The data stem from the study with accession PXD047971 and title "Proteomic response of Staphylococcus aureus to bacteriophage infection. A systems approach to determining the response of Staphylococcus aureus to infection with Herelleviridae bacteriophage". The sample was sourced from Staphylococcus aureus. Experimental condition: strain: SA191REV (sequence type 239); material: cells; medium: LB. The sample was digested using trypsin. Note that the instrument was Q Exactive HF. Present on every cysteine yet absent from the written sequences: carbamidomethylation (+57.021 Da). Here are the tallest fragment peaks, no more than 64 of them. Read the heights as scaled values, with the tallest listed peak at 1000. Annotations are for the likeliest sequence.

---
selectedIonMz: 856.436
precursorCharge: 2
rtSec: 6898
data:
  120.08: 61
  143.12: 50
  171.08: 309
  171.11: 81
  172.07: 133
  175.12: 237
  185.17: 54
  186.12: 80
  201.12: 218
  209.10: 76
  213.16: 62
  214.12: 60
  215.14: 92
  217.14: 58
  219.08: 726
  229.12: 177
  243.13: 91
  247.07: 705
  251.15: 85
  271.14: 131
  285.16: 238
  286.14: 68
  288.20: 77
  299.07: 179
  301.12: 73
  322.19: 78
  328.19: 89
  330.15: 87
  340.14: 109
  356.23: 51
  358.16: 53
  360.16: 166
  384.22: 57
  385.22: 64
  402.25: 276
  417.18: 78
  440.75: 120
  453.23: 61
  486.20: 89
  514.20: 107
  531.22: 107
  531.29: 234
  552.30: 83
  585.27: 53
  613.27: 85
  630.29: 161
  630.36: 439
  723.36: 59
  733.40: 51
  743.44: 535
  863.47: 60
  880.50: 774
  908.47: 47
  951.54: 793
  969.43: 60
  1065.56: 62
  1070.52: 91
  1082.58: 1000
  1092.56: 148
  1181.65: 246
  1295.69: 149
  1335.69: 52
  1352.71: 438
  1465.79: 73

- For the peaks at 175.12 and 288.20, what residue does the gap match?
  That is a gap of 113.08, so it matches leucine or isoleucine (L/I) (residue mass 113.08).

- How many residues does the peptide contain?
  Number of residues: 15.

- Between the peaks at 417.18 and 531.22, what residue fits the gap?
  It works out to 114.04, which fits asparagine (N) (residue mass 114.04).

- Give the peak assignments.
  143.12 -> internal LG-CO, 171.11 -> internal LG, 172.07 -> internal GN, 175.12 -> y1, 185.17 -> internal LV-CO, 186.12 -> internal NV-CO, 201.12 -> internal VE-CO, 209.10 -> internal AH, 213.16 -> internal LV, 214.12 -> internal NV, 219.08 -> a2, 229.12 -> internal VE, 247.07 -> b2, 251.15 -> internal HL, 271.14 -> internal GNV, 285.16 -> internal LGN, 288.20 -> y2, 322.19 -> internal AHL, 340.14 -> internal MAH, 360.16 -> b3, 384.22 -> internal LGNV, 385.22 -> y3-NH3, 402.25 -> y3, 417.18 -> b4, 440.75 -> y7^2, 453.23 -> internal MAHL, 514.20 -> b5-NH3, 531.22 -> b5, 531.29 -> y4, 613.27 -> b6-NH3, 630.29 -> b6, 630.36 -> y5, 733.40 -> y13^2, 743.44 -> y6, 863.47 -> y7-NH3, 880.50 -> y7, 951.54 -> y8, 969.43 -> b9, 1065.56 -> y9-NH3, 1082.58 -> y9, 1181.65 -> y10, 1295.69 -> y11, 1335.69 -> y12-NH3, 1352.71 -> y12, 1465.79 -> y13

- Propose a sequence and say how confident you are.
  DMLGNVMAHLVENIR
Confidence: very strong, 99%

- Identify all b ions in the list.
  b2, b3, b4, b5, b6 and b9.

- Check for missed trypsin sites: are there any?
  No.

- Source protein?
  Methionine--tRNA ligase (metG, P67578), residues 451 to 465.